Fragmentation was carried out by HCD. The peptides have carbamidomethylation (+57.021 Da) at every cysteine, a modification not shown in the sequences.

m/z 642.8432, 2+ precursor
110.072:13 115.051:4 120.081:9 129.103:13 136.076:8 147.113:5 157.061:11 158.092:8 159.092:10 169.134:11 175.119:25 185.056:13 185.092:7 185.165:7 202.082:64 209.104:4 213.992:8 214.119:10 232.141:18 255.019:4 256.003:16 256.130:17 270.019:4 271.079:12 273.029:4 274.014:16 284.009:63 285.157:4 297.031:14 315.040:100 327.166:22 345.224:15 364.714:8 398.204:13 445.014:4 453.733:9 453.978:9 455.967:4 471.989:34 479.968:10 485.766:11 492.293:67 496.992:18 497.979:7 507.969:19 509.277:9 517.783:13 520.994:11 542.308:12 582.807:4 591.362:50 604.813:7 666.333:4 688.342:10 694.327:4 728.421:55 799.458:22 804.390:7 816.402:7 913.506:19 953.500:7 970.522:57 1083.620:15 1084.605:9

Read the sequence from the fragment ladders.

The precursor, m/z 642.8432 with charge state 2+, has neutral mass 1283.672 Da.

y ladder, read from the C-terminal end, beginning with water plus a proton (19.018):
y1 175.119: +156.101 = R
y2 232.141: +57.022 = G
y3 345.224: +113.083 = L/I
y4 492.293: +147.069 = F
y5 591.362: +99.069 = V
y6 728.421: +137.059 = H
y7 799.458: +71.037 = A
y8 913.506: +114.048 = N
y9 970.522: +57.016 = G
Gap from the last y ion to MH+: 314.16 = maybe K + W, or Q + W; order not shown

The b series goes from the N-terminus, and its starting value is a proton (1.007):
b2 202.082: +201.075 = maybe N + S; order not shown
b? 694.327: +492.245 = a gap, not read here

From b 202.082, y 970.522 and the neutral mass: 113.08 = L/I

Result: [gap 201.075]LGNAHVFLGR, incomplete where a mass is shown. Leu and Ile weigh the same, so both are written L.

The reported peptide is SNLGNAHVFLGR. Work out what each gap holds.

Gap 201.075 -> SN (201.075)
Its calculated mass is 1283.673 Da, and the precursor gives 1283.672.

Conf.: secure, 99%
Peak labels: 492.29: y_4 | 202.08: b_2 | 970.52: y_9 | 728.42: y_6 | 591.36: y_5 | 175.12: y_1 | 799.46: y_7 | 913.51: y_8 | 232.14: y_2 | 345.22: y_3 | 110.07: Imm-H | 185.06: b_2-17 | 542.31: y_10(2+) | 485.77: y_9(2+) | 120.08: Imm-F | 364.71: y_6(2+) | 158.09: y_1-17 | 953.50: y_9-17 | 209.10: int. AH | 285.16: int. NLG | 666.33: a_7 | 694.33: b_7